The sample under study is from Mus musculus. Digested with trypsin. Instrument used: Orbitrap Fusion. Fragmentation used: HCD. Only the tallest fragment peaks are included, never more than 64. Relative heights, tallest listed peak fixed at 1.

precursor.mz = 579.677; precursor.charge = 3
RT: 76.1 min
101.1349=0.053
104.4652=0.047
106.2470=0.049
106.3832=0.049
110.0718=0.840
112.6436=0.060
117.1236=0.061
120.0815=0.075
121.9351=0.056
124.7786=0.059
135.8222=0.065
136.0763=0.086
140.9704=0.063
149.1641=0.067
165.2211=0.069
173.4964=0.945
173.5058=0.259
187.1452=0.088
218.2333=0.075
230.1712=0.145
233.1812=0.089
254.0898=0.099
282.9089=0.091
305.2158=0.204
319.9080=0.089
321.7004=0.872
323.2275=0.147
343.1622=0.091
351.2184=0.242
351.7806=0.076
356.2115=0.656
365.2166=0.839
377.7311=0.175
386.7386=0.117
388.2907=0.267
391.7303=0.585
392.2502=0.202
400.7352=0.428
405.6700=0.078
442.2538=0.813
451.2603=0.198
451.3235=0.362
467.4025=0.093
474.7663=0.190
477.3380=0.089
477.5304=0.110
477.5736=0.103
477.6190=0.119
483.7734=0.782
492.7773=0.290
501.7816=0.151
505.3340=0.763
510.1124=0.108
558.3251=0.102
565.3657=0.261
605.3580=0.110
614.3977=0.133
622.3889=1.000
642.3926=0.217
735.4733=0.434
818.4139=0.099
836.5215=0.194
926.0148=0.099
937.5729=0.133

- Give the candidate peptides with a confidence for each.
  1. (+304.21)-SLHSATTIGNK(+304.21) (high, 99%)

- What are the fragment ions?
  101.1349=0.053 [?]
104.4652=0.047 [?]
106.2470=0.049 [?]
106.3832=0.049 [?]
110.0718=0.840 [imm H]
112.6436=0.060 [?]
117.1236=0.061 [?]
120.0815=0.075 [?]
121.9351=0.056 [?]
124.7786=0.059 [?]
135.8222=0.065 [?]
136.0763=0.086 [?]
140.9704=0.063 [?]
149.1641=0.067 [?]
165.2211=0.069 [?]
173.4964=0.945 [?]
173.5058=0.259 [?]
187.1452=0.088 [?]
218.2333=0.075 [?]
230.1712=0.145 [?]
233.1812=0.089 [?]
254.0898=0.099 [?]
282.9089=0.091 [?]
305.2158=0.204 [cleaved tag]
319.9080=0.089 [?]
321.7004=0.872 [b3++]
323.2275=0.147 [?]
343.1622=0.091 [?]
351.2184=0.242 [?]
351.7806=0.076 [?]
356.2115=0.656 [b4-H2O++]
365.2166=0.839 [b4++]
377.7311=0.175 [?]
386.7386=0.117 [?]
388.2907=0.267 [?]
391.7303=0.585 [b5-H2O++]
392.2502=0.202 [b1]
400.7352=0.428 [b5++]
405.6700=0.078 [?]
442.2538=0.813 [b6-H2O++]
451.2603=0.198 [b6++]
451.3235=0.362 [y1]
467.4025=0.093 [?]
474.7663=0.190 [?]
477.3380=0.089 [a2]
477.5304=0.110 [?]
477.5736=0.103 [?]
477.6190=0.119 [?]
483.7734=0.782 [?]
492.7773=0.290 [b7-H2O++]
501.7816=0.151 [b7++]
505.3340=0.763 [b2]
510.1124=0.108 [?]
558.3251=0.102 [b8++]
565.3657=0.261 [y2]
605.3580=0.110 [y3-NH3]
614.3977=0.133 [a3]
622.3889=1.000 [y3]
642.3926=0.217 [b3]
735.4733=0.434 [y4]
818.4139=0.099 [?]
836.5215=0.194 [y5]
926.0148=0.099 [?]
937.5729=0.133 [y6]

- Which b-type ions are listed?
  b1, b2, b3, b4, b5, b6, b7 and b8.

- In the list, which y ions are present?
  y1, y2, y3, y4, y5 and y6.

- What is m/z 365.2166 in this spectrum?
  m/z: 365.2166 | Ion: b4++ | Description: the first 4 residues (SLHS), charge 2+

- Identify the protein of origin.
  Host cell factor 1 (Hcfc1, Q61191), residues 256 to 266.